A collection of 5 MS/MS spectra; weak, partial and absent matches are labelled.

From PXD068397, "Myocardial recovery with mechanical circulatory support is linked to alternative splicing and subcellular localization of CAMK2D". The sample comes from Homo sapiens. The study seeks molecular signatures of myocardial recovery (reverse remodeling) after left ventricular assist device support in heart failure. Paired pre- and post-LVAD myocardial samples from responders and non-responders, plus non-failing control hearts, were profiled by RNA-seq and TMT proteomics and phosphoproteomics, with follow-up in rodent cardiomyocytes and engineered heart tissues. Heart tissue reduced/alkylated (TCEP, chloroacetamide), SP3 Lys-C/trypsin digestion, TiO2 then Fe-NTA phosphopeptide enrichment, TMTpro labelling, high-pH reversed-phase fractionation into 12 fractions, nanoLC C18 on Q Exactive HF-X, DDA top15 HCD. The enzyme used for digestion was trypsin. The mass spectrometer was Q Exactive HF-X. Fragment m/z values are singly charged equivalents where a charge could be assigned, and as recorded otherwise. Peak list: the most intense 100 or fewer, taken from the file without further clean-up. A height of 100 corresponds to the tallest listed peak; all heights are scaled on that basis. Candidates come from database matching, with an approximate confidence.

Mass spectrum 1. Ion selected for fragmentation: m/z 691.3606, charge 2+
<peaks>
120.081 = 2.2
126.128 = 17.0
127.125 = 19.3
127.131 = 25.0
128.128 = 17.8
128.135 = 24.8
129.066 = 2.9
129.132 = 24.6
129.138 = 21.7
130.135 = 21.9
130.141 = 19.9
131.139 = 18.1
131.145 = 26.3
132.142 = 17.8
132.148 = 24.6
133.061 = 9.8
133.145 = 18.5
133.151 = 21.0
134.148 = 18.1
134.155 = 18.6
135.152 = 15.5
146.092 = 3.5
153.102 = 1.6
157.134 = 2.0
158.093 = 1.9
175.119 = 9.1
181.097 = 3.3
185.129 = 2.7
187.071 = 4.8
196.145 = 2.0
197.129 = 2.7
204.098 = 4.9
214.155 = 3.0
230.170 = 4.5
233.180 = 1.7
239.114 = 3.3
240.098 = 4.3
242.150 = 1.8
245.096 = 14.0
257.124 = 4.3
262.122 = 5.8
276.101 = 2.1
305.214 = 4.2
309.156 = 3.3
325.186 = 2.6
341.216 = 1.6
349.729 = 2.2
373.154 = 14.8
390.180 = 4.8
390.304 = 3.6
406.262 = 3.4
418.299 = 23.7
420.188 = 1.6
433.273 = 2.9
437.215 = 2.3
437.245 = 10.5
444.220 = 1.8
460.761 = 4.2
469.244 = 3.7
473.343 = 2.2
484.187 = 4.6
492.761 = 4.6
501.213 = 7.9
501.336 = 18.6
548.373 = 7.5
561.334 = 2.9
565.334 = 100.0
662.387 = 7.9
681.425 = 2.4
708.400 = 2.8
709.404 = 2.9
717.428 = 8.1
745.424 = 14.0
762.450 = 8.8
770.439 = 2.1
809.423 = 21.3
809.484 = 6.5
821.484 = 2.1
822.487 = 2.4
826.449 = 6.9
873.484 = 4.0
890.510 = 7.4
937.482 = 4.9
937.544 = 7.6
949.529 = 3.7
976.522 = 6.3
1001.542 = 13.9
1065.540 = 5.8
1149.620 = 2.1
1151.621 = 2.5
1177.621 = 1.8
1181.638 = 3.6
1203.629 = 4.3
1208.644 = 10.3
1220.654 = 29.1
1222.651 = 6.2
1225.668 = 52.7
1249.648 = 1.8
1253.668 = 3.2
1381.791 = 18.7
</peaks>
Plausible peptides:
- [TMTpro]-LM[Oxidation]PM[Oxidation]QQIAN, 75%
Explained peaks:
m/z 126.128: reporter
m/z 127.125: reporter
m/z 127.131: reporter
m/z 128.128: reporter
m/z 128.135: reporter
m/z 129.132: reporter
m/z 129.138: reporter
m/z 130.135: reporter
m/z 130.141: reporter
m/z 131.139: reporter
m/z 131.145: reporter
m/z 132.142: reporter
m/z 132.148: reporter
m/z 133.145: reporter
m/z 133.151: reporter
m/z 134.148: reporter
m/z 134.155: reporter
m/z 135.152: reporter
m/z 187.071: y2-NH3+
m/z 204.098: y2+
m/z 305.214: cleaved tag
m/z 373.154: int PM[Oxidation]Q
m/z 390.304: a1+
m/z 418.299: b1+
m/z 501.213: int PM[Oxidation]QQ
m/z 501.336: b2-CH4SO+
m/z 565.334: b2+
m/z 662.387: b3+
m/z 745.424: b4-CH4SO+
m/z 809.423: b4+
m/z 873.484: b5-CH4SO+
m/z 937.482: b5+
m/z 1001.542: b6-CH4SO+
m/z 1065.540: b6+

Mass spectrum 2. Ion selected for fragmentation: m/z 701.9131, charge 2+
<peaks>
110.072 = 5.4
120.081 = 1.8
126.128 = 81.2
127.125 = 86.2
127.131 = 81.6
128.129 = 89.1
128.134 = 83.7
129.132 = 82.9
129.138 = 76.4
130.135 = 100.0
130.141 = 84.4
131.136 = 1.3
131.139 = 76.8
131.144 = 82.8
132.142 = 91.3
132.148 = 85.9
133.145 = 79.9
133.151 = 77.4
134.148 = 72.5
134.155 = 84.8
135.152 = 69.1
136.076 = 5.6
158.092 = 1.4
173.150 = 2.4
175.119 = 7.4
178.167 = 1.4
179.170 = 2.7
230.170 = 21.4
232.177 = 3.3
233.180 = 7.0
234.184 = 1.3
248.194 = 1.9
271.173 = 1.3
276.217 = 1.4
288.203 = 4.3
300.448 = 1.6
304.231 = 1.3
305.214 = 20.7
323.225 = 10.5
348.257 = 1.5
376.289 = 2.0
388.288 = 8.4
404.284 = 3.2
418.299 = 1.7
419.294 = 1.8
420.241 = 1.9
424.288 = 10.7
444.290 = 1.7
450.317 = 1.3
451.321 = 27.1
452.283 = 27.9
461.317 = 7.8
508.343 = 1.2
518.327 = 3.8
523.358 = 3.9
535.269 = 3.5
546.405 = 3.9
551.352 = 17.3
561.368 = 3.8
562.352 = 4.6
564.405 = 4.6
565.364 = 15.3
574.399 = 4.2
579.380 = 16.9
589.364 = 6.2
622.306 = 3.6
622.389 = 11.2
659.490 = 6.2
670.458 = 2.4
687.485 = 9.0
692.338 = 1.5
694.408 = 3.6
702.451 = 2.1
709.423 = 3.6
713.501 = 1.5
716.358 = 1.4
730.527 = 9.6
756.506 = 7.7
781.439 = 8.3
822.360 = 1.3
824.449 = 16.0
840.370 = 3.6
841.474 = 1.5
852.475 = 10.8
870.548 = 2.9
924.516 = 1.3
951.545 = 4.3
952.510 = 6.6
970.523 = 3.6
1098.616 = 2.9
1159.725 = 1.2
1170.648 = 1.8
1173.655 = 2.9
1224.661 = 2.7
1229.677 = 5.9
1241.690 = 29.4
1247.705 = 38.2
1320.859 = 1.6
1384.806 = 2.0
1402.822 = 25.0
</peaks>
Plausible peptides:
- [TMTpro]-FVASN[Deamidated]QK[TMTpro], 99%
Modifications: a TMTpro tag on the N-terminus, deamidation on N5 and a TMTpro tag on K7
Chemical formula: C51[13C]14H105N11[15N]4O18
Mass error: +0.2 ppm
Species: Homo sapiens
Explained peaks:
m/z 120.081: imm(F)
m/z 126.128: reporter
m/z 127.125: reporter
m/z 127.131: reporter
m/z 128.129: reporter
m/z 128.134: reporter
m/z 129.132: reporter
m/z 129.138: reporter
m/z 130.135: reporter
m/z 130.141: reporter
m/z 131.136: reporter
m/z 131.139: reporter
m/z 131.144: reporter
m/z 132.142: reporter
m/z 132.148: reporter
m/z 133.145: reporter
m/z 133.151: reporter
m/z 134.148: reporter
m/z 134.155: reporter
m/z 135.152: reporter
m/z 305.214: cleaved tag
m/z 424.288: a1+
m/z 451.321: y1+
m/z 452.283: b1+
m/z 523.358: a2+
m/z 551.352: b2+
m/z 561.368: y2-H2O+
m/z 562.352: y2-NH3+
m/z 579.380: y2+
m/z 622.389: b3+
m/z 694.408: y3+
m/z 709.423: b4+
m/z 781.439: y4+
m/z 824.449: b5+
m/z 852.475: y5+
m/z 924.516: a6+
m/z 951.545: y6+
m/z 952.510: b6+
m/z 1402.822: precursor+

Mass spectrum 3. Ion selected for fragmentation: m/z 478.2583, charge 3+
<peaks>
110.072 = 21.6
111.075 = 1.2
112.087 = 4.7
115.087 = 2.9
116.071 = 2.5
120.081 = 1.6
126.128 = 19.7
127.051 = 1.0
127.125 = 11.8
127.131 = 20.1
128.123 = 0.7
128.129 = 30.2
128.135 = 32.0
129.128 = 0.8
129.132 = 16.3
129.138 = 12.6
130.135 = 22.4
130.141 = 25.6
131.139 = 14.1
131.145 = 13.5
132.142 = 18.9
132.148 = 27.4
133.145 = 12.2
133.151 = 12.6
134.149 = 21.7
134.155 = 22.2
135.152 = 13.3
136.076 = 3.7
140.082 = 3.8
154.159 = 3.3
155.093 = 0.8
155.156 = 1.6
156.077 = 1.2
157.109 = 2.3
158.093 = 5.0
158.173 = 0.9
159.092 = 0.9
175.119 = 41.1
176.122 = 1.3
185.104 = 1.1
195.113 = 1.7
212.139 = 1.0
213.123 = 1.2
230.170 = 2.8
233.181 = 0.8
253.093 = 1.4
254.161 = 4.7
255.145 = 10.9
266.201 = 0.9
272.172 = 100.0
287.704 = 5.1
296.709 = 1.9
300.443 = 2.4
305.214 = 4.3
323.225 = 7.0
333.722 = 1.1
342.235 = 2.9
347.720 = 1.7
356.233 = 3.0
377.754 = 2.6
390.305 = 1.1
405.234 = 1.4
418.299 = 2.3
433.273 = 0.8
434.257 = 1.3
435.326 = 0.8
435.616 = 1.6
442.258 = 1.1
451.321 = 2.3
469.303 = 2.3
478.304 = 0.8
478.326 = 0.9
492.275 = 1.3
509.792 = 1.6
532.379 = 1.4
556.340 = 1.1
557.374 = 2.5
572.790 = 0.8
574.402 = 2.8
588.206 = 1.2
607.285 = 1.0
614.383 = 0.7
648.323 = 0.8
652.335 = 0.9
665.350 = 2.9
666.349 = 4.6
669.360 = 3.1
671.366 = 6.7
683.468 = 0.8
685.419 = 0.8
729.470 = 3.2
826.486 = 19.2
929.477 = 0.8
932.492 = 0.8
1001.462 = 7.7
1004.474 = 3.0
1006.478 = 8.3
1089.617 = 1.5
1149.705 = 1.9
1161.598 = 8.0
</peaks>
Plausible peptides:
- [TMTpro]-LRHN[Deamidated]GYDPR, 99%
Modifications: a TMTpro tag on the N-terminus and deamidation on N4
Chemical formula: C56[13C]7H98N18[15N]2O18
Mass error: -0.9 ppm
Species: Homo sapiens
Explained peaks:
m/z 110.072: imm(H)
m/z 111.075: imm(H) 13C
m/z 112.087: imm(R-NH3)
m/z 126.128: reporter
m/z 127.125: reporter
m/z 127.131: reporter
m/z 128.123: reporter
m/z 128.129: reporter
m/z 128.135: reporter
m/z 129.128: reporter
m/z 129.132: reporter
m/z 129.138: reporter
m/z 130.135: reporter
m/z 130.141: reporter
m/z 131.139: reporter
m/z 131.145: reporter
m/z 132.142: reporter
m/z 132.148: reporter
m/z 133.145: reporter
m/z 133.151: reporter
m/z 134.149: reporter
m/z 134.155: reporter
m/z 135.152: reporter
m/z 136.076: imm(Y)
m/z 157.109: y1-H2O+
m/z 158.093: y1-NH3+
m/z 175.119: y1+
m/z 176.122: y1+ 13C
m/z 253.093: int HN[Deamidated]
m/z 254.161: y2-H2O+
m/z 255.145: y2-NH3+
m/z 272.172: y2+
m/z 287.704: b2++
m/z 305.214: cleaved tag
m/z 347.720: b3-NH3++
m/z 356.233: b3++
m/z 390.305: a1+
m/z 405.234: b4-NH3++
m/z 418.299: b1+
m/z 442.258: b5++
m/z 557.374: b2-NH3+
m/z 572.790: b7-NH3++
m/z 574.402: b2+
m/z 607.285: y5+
m/z 683.468: a3+
m/z 826.486: b4+
m/z 1161.598: b7+

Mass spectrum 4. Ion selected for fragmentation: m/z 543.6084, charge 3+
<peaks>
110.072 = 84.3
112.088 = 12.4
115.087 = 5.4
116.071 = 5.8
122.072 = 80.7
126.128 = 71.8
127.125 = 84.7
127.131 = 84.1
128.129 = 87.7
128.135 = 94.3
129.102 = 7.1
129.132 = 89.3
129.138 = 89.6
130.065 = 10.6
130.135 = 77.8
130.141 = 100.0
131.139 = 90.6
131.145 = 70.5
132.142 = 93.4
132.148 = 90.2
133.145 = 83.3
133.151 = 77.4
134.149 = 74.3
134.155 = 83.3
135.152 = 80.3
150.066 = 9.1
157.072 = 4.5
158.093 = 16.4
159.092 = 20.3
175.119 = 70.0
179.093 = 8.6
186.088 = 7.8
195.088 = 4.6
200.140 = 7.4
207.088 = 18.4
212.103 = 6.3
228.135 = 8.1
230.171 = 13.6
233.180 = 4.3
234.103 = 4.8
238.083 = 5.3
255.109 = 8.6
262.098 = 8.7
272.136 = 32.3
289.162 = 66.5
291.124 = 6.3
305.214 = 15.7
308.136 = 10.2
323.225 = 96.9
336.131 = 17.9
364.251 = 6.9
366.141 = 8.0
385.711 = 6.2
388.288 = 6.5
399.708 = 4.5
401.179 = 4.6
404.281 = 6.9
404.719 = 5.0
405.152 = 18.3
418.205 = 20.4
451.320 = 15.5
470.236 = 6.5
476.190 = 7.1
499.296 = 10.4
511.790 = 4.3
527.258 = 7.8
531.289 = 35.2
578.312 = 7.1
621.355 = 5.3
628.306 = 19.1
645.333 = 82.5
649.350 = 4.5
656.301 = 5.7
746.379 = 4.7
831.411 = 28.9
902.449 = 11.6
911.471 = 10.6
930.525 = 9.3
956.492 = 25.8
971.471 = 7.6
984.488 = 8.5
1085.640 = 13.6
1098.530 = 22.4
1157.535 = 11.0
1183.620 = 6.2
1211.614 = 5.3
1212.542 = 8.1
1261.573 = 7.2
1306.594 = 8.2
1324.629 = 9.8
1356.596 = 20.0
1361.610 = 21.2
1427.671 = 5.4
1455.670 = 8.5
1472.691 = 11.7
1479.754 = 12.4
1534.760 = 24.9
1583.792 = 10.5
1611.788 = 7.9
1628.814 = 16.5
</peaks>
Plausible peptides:
- [TMTpro]-HGES[Dehydrated]TWNLENR, 45%
- [TMTpro]-HGE[Dehydrated]STWNLENR, 25%
- [TMTpro]-HGEST[Dehydrated]WNLENR, 15%
These differ only in where the modification sits.
Species: Homo sapiens
Explained peaks (top candidate):
m/z 110.072: imm(H)
m/z 112.088: imm(R-NH3)
m/z 126.128: reporter
m/z 127.125: reporter
m/z 127.131: reporter
m/z 128.129: reporter
m/z 128.135: reporter
m/z 129.132: reporter
m/z 129.138: reporter
m/z 130.135: reporter
m/z 130.141: reporter
m/z 131.139: reporter
m/z 131.145: reporter
m/z 132.142: reporter
m/z 132.148: reporter
m/z 133.145: reporter
m/z 133.151: reporter
m/z 134.149: reporter
m/z 134.155: reporter
m/z 135.152: reporter
m/z 158.093: y1-NH3+
m/z 159.092: imm(W)
m/z 175.119: y1+
m/z 272.136: y2-NH3+
m/z 289.162: y2+
m/z 305.214: cleaved tag
m/z 399.708: b5++
m/z 401.179: y3-NH3+
m/z 418.205: y3+
m/z 499.296: b2+
m/z 531.289: y4+
m/z 628.306: y5-NH3+
m/z 645.333: y5+
m/z 831.411: y6+
m/z 956.492: a6+
m/z 984.488: b6+
m/z 1098.530: b7+
m/z 1183.620: a8+
m/z 1211.614: b8+
m/z 1628.814: precursor+

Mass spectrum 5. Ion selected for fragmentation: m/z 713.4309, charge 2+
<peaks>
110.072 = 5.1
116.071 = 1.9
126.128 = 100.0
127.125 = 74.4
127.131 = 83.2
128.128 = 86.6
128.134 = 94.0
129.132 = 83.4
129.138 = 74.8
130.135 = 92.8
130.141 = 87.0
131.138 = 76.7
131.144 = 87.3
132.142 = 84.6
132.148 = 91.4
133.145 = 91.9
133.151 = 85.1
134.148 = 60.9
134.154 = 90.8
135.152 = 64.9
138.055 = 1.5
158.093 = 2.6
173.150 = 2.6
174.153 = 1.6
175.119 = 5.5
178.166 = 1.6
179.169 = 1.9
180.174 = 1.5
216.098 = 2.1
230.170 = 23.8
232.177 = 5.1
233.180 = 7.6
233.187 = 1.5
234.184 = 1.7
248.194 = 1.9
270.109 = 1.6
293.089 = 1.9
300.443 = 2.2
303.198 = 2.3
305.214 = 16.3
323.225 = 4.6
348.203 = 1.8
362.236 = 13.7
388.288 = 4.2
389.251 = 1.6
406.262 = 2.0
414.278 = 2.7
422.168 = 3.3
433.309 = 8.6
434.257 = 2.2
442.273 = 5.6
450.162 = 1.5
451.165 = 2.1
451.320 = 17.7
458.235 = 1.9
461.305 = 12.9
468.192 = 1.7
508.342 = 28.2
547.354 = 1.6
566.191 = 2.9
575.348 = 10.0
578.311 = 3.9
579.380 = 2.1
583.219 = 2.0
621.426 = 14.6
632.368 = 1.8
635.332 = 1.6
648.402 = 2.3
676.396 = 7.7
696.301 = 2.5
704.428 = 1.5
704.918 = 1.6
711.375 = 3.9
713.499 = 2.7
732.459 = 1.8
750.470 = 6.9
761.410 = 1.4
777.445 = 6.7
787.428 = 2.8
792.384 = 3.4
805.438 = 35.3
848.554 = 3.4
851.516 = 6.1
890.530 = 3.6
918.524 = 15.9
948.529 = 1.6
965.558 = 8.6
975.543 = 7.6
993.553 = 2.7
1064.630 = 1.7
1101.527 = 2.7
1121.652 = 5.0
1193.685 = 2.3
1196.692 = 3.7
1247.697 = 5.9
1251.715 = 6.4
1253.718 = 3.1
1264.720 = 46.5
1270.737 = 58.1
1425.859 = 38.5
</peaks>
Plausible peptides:
- [TMTpro]-GVNTEIGK[TMTpro], 99%
Modifications: a TMTpro tag on the N-terminus and a TMTpro tag on K8
Chemical formula: C50[13C]14H110N12[15N]4O19
Mass error: -0.8 ppm
Species: Homo sapiens
Explained peaks:
m/z 126.128: reporter
m/z 127.125: reporter
m/z 127.131: reporter
m/z 128.128: reporter
m/z 128.134: reporter
m/z 129.132: reporter
m/z 129.138: reporter
m/z 130.135: reporter
m/z 130.141: reporter
m/z 131.138: reporter
m/z 131.144: reporter
m/z 132.142: reporter
m/z 132.148: reporter
m/z 133.145: reporter
m/z 133.151: reporter
m/z 134.148: reporter
m/z 134.154: reporter
m/z 135.152: reporter
m/z 305.214: cleaved tag
m/z 362.236: b1+
m/z 433.309: a2+
m/z 451.320: y1+
m/z 461.305: b2+
m/z 508.342: y2+
m/z 547.354: a3+
m/z 575.348: b3+
m/z 621.426: y3+
m/z 648.402: a4+
m/z 676.396: b4+
m/z 704.428: precursor-H2O++
m/z 704.918: precursor-NH3++
m/z 732.459: y4-H2O+
m/z 750.470: y4+
m/z 777.445: a5+
m/z 787.428: b5-H2O+
m/z 805.438: b5+
m/z 851.516: y5+
m/z 890.530: a6+
m/z 918.524: b6+
m/z 948.529: y6-NH3+
m/z 965.558: y6+
m/z 975.543: b7+
m/z 1064.630: y7+
m/z 1425.859: precursor+